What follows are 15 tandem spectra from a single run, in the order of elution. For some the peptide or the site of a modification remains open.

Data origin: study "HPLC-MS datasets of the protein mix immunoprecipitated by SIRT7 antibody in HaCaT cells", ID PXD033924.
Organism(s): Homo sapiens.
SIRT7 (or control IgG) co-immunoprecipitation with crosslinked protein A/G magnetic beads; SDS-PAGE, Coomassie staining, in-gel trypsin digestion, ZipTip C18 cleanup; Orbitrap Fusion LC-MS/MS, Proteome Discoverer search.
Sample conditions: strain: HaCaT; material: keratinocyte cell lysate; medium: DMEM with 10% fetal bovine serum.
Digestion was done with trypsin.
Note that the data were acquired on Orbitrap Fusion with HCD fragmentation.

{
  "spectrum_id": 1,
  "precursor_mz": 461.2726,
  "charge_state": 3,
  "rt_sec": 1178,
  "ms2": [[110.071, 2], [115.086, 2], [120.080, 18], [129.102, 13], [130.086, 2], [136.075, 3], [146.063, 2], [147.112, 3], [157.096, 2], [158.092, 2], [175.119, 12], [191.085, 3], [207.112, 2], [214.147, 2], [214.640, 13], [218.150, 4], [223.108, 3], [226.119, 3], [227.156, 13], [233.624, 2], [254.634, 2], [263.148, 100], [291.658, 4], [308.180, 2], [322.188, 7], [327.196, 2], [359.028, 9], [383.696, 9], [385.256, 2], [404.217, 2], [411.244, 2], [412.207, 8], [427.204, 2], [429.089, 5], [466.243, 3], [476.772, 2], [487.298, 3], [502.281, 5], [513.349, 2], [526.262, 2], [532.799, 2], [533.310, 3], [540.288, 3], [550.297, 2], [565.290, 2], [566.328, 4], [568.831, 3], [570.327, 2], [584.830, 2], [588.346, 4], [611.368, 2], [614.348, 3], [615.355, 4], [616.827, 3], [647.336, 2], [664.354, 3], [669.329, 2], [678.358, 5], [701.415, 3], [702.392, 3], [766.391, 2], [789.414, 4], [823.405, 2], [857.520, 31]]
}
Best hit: RRPN(+0.98)GVITGLAAR (90%)
Chemical formula: C58H104N22O17 | Precursor error: +0.7 ppm | Protein match: UAP56-interacting factor (FYTTD1, Q96QD9) | Measured neutral mass: 1380.796 Da
Ion assignments: 175.119 -> y1; 487.298 -> y5; 588.346 -> y6; 857.520 -> y9; 263.148 -> b4++; 291.658 -> b5++; 476.772 -> b9++; 533.310 -> b10++; 568.831 -> b11++; 158.092 -> y1-NH3; 254.634 -> b4-NH3++; 664.354 -> b6-NH3; 129.102 -> internal GV-CO; 157.096 -> internal GV

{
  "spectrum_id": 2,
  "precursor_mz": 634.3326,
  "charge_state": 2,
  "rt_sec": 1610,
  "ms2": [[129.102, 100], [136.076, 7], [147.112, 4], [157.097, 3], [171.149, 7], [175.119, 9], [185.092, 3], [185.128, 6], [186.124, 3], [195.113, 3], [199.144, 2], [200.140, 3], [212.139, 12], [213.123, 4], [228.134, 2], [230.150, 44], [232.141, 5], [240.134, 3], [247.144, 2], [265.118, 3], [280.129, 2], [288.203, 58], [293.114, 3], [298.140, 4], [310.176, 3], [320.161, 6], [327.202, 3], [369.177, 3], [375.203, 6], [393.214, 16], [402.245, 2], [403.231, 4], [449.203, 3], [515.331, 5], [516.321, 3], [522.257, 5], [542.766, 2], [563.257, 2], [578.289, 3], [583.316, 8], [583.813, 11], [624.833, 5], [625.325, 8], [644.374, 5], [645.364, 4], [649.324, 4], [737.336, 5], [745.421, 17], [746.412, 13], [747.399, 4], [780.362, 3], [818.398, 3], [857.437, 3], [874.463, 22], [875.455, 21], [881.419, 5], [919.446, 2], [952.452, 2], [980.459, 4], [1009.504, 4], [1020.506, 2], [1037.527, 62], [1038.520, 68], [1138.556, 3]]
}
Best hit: TKYETELN(+0.98)LR (95%)
Chemical formula: C55H90N14O20 | Precursor error: +4.0 ppm | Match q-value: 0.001 | Protein match: Keratin, type I cytoskeletal 14 (KRT14, P02533) | Measured neutral mass: 1266.651 Da
Ion assignments: 175.119 -> y1; 288.203 -> y2; 403.231 -> y3; 516.321 -> y4; 645.364 -> y5; 746.412 -> y6; 875.455 -> y7; 1038.520 -> y8; 583.813 -> y9++; 230.150 -> b2; 393.214 -> b3; 522.257 -> b4; 980.459 -> b8; 857.437 -> y7-H2O; 1020.506 -> y8-H2O; 212.139 -> b2-H2O; 213.123 -> b2-NH3; 375.203 -> b3-H2O; 625.325 -> prec-H2O++; 265.118 -> internal YE-CO; 293.114 -> internal YE; 136.076 -> immonium Y

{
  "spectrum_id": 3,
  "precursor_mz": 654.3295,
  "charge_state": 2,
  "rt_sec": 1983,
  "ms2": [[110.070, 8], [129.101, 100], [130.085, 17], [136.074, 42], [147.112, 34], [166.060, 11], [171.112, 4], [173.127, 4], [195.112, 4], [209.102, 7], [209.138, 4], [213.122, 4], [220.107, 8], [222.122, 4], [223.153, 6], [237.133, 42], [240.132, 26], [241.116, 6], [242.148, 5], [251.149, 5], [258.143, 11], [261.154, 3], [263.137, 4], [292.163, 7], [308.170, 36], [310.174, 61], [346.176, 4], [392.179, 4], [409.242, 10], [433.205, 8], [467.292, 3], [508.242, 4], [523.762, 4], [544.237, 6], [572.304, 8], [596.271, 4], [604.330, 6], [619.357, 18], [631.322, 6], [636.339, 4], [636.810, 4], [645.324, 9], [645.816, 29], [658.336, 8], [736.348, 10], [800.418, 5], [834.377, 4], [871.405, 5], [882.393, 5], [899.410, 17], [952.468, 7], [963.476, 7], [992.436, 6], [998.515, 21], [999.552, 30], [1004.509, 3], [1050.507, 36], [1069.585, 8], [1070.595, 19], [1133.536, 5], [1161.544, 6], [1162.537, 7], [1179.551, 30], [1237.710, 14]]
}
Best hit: KESYS(+27.99)IYVYK (90%)
Chemical formula: C62H90N12O19 | Precursor error: -0.1 ppm | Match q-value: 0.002 | Measured neutral mass: 1306.644 Da
Ion assignments: 147.112 -> y1; 310.174 -> y2; 409.242 -> y3; 572.304 -> y4; 800.418 -> y6; 963.476 -> y7; 1050.507 -> y8; 1179.551 -> y9; 258.143 -> b2; 508.242 -> b4; 736.348 -> b6; 899.410 -> b7; 1161.544 -> b9; 129.101 -> y1-H2O; 130.085 -> y1-NH3; 292.163 -> y2-H2O; 240.132 -> b2-H2O; 241.116 -> b2-NH3; 645.324 -> prec-H2O++; 645.816 -> prec-NH3++; 263.137 -> internal YV; 392.179 -> internal YS(+27.99)I; 136.074 -> immonium Y

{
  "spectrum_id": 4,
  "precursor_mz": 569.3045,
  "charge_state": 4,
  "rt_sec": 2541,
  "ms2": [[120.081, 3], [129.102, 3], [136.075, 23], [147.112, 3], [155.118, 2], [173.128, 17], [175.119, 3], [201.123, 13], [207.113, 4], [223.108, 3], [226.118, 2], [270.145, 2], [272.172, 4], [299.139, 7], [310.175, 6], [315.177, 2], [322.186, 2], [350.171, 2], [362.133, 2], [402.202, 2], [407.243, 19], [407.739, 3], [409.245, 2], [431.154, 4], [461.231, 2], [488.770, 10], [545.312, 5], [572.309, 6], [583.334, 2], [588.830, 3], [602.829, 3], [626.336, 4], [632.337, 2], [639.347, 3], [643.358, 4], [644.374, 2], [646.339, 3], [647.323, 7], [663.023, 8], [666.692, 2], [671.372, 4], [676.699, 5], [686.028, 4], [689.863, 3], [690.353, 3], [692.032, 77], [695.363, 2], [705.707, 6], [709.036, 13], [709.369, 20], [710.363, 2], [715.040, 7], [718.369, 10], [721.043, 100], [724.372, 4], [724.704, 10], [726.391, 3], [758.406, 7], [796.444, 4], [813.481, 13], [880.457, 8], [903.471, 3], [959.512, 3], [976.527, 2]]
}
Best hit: LSSARPGGLGSS(+27.99)SLYGLGASRPR (40%); LSSARPGGLGSSS(+27.99)LYGLGASRPR (30%); LSSARPGGLGS(+27.99)SSLYGLGASRPR (20%)
Protein match: Keratin, type II cytoskeletal 7 (KRT7, P08729) | Measured neutral mass: 2273.189 Da
Ion assignments under the best match: 175.119 -> y1; 272.172 -> y2; 643.358 -> y6; 322.186 -> y6++; 813.481 -> y8; 407.243 -> y8++; 976.527 -> y9; 488.770 -> y9++; 545.312 -> y10++; 588.830 -> y11++; 646.339 -> y12++; 689.863 -> y13++; 718.369 -> y14++; 639.347 -> y19+++; 663.023 -> y20+++; 692.032 -> y21+++; 721.043 -> y22+++; 201.123 -> b2; 726.391 -> b8; 880.457 -> b19++; 626.336 -> y6-NH3; 796.444 -> y8-NH3; 959.512 -> y9-NH3; 270.145 -> b3-H2O; 709.369 -> b8-NH3; 173.128 -> a2; 315.177 -> internal SAR; 136.075 -> immonium Y

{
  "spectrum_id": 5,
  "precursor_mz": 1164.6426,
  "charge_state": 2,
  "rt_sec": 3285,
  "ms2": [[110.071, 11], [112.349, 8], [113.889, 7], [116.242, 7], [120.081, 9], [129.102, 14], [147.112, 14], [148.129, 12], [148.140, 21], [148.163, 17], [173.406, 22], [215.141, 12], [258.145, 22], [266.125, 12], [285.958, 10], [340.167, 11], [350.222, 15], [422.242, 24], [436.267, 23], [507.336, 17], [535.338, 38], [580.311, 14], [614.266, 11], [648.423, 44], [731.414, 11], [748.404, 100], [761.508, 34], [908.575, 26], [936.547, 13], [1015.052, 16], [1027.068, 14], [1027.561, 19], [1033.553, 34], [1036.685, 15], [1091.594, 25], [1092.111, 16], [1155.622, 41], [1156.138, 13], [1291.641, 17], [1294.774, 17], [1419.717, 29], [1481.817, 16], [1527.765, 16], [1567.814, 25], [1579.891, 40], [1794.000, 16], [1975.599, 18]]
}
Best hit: GKLHVLLFKEEGEVPASAFQK picked at isotope +1 (99%)
Chemical formula: C108H171N27O30 | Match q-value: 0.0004 | Protein match: Caveolae-associated protein 3 (CAVIN3, Q969G5) | Measured neutral mass: 2327.271 Da (M+1 peak)
Ion assignments: 147.112 -> y1; 422.242 -> y3; 580.311 -> y5; 748.404 -> y7; 1291.641 -> y12; 1419.717 -> y13; 1015.052 -> y18++; 436.267 -> b4; 535.338 -> b5; 648.423 -> b6; 761.508 -> b7; 908.575 -> b8; 1036.685 -> b9; 1294.774 -> b11; 1579.891 -> b14; 1027.068 -> b19++; 129.102 -> y1-H2O; 258.145 -> y2-NH3; 1155.622 -> prec-NH3++; 350.222 -> internal LHV; 110.071 -> immonium H; 120.081 -> immonium F; 1027.561 -> b19++ M+1

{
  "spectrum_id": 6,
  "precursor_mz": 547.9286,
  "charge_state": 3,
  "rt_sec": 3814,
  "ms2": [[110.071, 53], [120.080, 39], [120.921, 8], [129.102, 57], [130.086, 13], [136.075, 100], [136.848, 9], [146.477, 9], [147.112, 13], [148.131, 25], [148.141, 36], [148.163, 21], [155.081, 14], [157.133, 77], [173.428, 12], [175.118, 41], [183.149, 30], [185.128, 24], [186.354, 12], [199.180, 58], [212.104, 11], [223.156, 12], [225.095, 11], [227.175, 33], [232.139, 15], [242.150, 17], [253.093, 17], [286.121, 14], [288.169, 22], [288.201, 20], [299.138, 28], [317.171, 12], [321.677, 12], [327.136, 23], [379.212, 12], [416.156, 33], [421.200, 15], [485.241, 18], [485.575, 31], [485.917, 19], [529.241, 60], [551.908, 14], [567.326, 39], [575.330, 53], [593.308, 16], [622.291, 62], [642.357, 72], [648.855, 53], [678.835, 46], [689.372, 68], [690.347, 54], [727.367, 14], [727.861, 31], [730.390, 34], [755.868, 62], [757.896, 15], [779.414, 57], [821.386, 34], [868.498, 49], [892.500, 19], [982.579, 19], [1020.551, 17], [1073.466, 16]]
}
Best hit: MGPLGLDHMAS(+27.99)SIER (45%); MGPLGLDHMASS(+27.99)IER (45%); other (10%)
Protein match: Heterogeneous nuclear ribonucleoprotein M (HNRNPM, P52272) | Measured neutral mass: 1640.764 Da
Ion assignments under the best match: 175.118 -> y1; 690.347 -> y6; 1073.466 -> y9; 622.291 -> y11++; 678.835 -> y12++; 727.367 -> y13++; 485.241 -> y13+++; 755.868 -> y14++; 286.121 -> b3; 821.386 -> b8; 110.071 -> immonium H; 485.575 -> y13+++ M+1

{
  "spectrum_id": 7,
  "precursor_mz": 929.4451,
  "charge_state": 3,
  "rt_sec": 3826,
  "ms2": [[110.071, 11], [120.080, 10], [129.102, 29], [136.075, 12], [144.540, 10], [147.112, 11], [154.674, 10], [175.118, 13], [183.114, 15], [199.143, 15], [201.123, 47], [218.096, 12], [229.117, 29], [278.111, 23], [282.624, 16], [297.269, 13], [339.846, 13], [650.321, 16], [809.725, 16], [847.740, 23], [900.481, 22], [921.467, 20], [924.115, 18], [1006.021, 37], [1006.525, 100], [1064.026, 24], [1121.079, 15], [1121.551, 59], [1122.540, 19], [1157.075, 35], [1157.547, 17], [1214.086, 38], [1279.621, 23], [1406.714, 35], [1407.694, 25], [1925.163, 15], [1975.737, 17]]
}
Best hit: EVMNADDPDLQ(+0.98)RPDEEAIKEITEK (70%); other (30%)
Measured neutral mass: 2785.313 Da
Ion assignments: 147.112 -> y1; 900.481 -> y15++; 1006.525 -> y17++; 1064.026 -> y18++; 1121.551 -> y19++; 1157.075 -> y20++; 1214.086 -> y21++; 809.725 -> y21+++; 1279.621 -> y22++; 229.117 -> b2; 129.102 -> y1-H2O; 201.123 -> a2

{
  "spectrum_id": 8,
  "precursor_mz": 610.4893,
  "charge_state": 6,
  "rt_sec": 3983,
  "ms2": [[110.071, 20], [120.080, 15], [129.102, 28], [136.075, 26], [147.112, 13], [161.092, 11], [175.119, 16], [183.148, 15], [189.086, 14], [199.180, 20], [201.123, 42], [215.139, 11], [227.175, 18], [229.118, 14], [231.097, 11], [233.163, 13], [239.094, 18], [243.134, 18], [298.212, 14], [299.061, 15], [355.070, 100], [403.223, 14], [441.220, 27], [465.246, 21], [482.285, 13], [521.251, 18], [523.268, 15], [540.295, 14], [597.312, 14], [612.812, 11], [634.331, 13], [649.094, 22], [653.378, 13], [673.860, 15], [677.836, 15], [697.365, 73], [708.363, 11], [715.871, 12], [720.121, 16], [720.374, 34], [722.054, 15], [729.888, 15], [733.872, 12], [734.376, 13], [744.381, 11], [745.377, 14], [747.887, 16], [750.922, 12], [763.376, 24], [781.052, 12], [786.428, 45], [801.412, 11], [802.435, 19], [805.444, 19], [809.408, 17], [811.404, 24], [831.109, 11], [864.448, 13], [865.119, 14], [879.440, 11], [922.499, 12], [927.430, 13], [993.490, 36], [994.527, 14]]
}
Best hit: KPWQLQGEVTAQKRPENSLLEETLHFDHAVR picked at isotope +1 (85%); other (15%)
Chemical formula: C162H254N48O49 | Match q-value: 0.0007 | Protein match: U3 small nucleolar ribonucleoprotein protein MPP10 (MPHOSPH10, O00566) | Measured neutral mass: 3656.892 Da (M+1 peak)
Ion assignments: 175.119 -> y1; 482.285 -> y4; 597.312 -> y5; 744.381 -> y6; 441.220 -> y7++; 994.527 -> y8; 612.812 -> y10++; 733.872 -> y12++; 864.448 -> y22+++; 540.295 -> b4; 653.378 -> b5; 523.268 -> b4-NH3; 110.071 -> immonium H; 120.080 -> immonium F; 734.376 -> y12++ M+1

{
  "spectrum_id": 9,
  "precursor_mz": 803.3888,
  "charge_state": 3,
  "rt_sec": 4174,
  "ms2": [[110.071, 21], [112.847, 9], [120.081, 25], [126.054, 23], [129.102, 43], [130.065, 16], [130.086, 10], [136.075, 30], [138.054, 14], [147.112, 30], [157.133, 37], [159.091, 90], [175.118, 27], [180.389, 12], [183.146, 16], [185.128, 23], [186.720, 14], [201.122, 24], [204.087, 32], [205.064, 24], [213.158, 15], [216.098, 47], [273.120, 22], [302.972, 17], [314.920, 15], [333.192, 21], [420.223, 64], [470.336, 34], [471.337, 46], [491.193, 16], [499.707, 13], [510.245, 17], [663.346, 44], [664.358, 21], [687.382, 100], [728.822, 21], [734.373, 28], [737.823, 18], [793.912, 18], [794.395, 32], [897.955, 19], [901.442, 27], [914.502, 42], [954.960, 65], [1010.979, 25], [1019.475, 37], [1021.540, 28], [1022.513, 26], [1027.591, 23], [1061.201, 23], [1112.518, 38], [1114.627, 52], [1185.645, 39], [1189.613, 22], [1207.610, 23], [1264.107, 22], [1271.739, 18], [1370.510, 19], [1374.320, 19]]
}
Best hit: ALWEN(+0.98)GTYQHSVSSLASVSSQR (80%); other (20%)
Measured neutral mass: 2407.145 Da
Ion assignments: 175.118 -> y1; 663.346 -> y6; 734.373 -> y7; 1021.540 -> y10; 1207.610 -> y12; 954.960 -> y18++; 1019.475 -> y19++; 1112.518 -> y20++; 185.128 -> b2; 737.823 -> b13++; 1189.613 -> y12-H2O; 1010.979 -> y19-NH3++; 728.822 -> b13-H2O++; 157.133 -> a2; 110.071 -> immonium H; 136.075 -> immonium Y; 159.091 -> immonium W

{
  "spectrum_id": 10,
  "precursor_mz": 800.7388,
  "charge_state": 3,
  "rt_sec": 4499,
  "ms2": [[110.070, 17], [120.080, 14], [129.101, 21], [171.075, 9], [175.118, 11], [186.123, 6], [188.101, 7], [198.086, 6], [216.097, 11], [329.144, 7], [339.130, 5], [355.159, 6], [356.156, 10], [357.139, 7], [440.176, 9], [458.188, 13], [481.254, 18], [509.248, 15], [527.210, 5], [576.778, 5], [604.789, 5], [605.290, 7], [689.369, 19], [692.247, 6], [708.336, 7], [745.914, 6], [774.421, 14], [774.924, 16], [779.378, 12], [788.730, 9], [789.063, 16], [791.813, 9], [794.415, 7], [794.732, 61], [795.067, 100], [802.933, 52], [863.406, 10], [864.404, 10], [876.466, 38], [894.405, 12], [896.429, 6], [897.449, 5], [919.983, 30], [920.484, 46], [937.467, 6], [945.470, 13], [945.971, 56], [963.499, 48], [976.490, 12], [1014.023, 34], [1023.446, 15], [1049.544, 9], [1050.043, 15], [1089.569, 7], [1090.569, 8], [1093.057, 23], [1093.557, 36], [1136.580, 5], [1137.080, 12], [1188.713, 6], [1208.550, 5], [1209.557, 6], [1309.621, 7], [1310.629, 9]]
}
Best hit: QSSATSSFGGLGGGSVR(+14.02)FGPGVAFR (70%); other (30%)
Measured neutral mass: 2399.195 Da
Ion assignments: 175.118 -> y1; 689.369 -> y14++; 745.914 -> y15++; 774.421 -> y16++; 802.933 -> y17++; 876.466 -> y18++; 919.983 -> y19++; 963.499 -> y20++; 1014.023 -> y21++; 1049.544 -> y22++; 1093.057 -> y23++; 1136.580 -> y24++; 216.097 -> b2; 794.415 -> y17-NH3++; 198.086 -> b2-H2O; 356.156 -> b4-H2O; 357.139 -> b4-NH3; 458.188 -> b5-NH3; 188.101 -> a2; 794.732 -> prec-H2O+++; 795.067 -> prec-NH3+++; 120.080 -> immonium F; 774.924 -> y16++ M+1; 920.484 -> y19++ M+1; 1050.043 -> y22++ M+1; 1093.557 -> y23++ M+1; 1137.080 -> y24++ M+1

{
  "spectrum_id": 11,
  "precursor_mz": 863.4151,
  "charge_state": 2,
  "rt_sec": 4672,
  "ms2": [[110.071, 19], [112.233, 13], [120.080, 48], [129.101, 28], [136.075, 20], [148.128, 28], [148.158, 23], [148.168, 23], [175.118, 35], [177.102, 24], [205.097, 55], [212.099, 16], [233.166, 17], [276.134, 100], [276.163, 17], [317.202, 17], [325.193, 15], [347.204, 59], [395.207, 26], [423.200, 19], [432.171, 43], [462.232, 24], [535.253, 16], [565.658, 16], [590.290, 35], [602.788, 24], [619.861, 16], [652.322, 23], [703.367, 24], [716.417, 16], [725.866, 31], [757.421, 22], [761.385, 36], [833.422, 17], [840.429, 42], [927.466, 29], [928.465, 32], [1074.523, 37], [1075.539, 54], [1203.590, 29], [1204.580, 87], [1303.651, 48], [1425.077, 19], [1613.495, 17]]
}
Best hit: none found
Measured neutral mass: 1724.816 Da

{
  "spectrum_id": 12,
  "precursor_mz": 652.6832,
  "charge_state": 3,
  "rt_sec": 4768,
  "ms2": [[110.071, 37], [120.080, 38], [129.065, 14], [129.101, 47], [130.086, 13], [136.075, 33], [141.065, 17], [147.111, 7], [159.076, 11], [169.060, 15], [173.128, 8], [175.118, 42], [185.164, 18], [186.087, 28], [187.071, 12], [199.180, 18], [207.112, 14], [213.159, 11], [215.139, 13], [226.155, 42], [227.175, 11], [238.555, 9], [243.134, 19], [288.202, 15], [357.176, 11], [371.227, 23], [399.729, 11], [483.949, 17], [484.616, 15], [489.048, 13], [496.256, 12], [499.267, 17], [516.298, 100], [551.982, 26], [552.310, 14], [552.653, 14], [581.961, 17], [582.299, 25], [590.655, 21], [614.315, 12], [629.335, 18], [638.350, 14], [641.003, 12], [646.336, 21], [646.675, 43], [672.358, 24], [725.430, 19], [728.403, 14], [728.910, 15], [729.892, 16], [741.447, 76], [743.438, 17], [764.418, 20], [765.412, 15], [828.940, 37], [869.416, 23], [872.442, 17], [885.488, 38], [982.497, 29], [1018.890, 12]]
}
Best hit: ADDGFHLLLMTPKPMIR picked at isotope +1 (99%)
Chemical formula: C88H143N23O23S2 | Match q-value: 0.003 | Protein match: Nucleolar protein 6 (NOL6, Q9H6R4) | Measured neutral mass: 1955.028 Da (M+1 peak)
Ion assignments: 175.118 -> y1; 288.202 -> y2; 516.298 -> y4; 741.447 -> y6; 371.227 -> y6++; 725.430 -> y12++; 551.982 -> y14+++; 187.071 -> b2; 869.416 -> b8; 982.497 -> b9; 499.267 -> y4-NH3; 169.060 -> b2-H2O; 159.076 -> a2; 646.336 -> prec-H2O+++; 646.675 -> prec-NH3+++; 110.071 -> immonium H; 120.080 -> immonium F

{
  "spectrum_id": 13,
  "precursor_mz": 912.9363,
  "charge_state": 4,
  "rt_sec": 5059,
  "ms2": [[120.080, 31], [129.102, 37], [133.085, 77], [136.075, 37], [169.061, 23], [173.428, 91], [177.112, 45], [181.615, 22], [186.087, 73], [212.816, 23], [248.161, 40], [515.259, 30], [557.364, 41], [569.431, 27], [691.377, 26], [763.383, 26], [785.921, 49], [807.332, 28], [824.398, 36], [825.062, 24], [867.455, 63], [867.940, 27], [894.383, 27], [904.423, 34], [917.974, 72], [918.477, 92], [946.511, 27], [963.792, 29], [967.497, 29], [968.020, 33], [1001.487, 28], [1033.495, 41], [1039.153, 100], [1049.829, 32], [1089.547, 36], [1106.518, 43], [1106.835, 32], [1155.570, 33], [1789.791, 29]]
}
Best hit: ANFSLPEKC[+71.0371]DYMDEVTYGELEKEEAQPIVTK picked at isotope +1 (90%)
Protein match: Heterogeneous nuclear ribonucleoprotein U-like protein 2 (HNRNPUL2, Q1KMD3) | Measured neutral mass: 3647.716 Da (M+1 peak)
Ion assignments: 248.161 -> y2; 557.364 -> y5; 785.921 -> y14++; 867.455 -> y15++; 917.974 -> y16++; 967.497 -> y17++; 1089.547 -> y19++; 963.792 -> y24+++; 1039.153 -> y26+++; 186.087 -> b2; 129.102 -> y1-H2O; 169.061 -> b2-NH3; 515.259 -> b5-H2O; 807.332 -> internal PEKC[+71.0371]DY; 120.080 -> immonium F; 136.075 -> immonium Y; 918.477 -> y16++ M+1

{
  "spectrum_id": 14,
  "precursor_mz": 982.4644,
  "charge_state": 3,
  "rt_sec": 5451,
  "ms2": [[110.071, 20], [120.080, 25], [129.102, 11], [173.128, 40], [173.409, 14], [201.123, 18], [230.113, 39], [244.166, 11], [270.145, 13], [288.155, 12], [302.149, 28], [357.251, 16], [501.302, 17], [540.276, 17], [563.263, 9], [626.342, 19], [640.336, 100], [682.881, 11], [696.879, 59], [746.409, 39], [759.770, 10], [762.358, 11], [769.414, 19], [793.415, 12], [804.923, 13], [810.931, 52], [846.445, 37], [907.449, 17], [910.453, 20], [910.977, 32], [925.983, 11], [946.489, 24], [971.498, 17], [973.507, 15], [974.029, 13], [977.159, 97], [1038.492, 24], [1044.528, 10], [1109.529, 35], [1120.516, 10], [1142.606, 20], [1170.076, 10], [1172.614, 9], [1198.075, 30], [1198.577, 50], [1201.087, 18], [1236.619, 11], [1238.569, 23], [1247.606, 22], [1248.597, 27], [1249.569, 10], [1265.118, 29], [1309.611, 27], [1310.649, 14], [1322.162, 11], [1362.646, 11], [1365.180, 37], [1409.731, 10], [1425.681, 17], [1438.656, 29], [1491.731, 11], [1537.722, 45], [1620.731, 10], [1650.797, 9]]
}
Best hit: unassigned
Measured neutral mass: 2944.371 Da

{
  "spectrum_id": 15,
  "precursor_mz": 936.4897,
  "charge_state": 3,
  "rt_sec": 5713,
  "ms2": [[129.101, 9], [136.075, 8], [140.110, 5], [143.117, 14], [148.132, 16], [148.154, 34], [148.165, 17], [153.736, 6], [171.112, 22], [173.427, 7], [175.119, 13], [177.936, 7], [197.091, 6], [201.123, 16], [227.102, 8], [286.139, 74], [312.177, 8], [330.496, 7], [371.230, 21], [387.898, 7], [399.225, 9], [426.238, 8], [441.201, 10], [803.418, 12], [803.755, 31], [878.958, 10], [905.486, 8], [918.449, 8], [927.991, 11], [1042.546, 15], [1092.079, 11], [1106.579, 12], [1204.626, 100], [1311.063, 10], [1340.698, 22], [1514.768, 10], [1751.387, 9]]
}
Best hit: GLDIPEVDLVIQSSPPKDVESYIHR picked at isotope +1 (80%); GLDIPEVDLVIQ(+0.98)SSPPKDVESYIHR (5%)
Protein match: Nucleolar RNA helicase 2 (DDX21, Q9NR30) | Measured neutral mass: 2806.447 Da (M+1 peak)
Ion assignments under the best match: 175.119 -> y1; 312.177 -> y2; 1340.698 -> y11; 1514.768 -> y13; 927.991 -> y16++; 1204.626 -> y21++; 171.112 -> b2; 286.139 -> b3; 399.225 -> b4; 143.117 -> a2; 371.230 -> a4; 227.102 -> internal PE; 441.201 -> internal PEVD; 136.075 -> immonium Y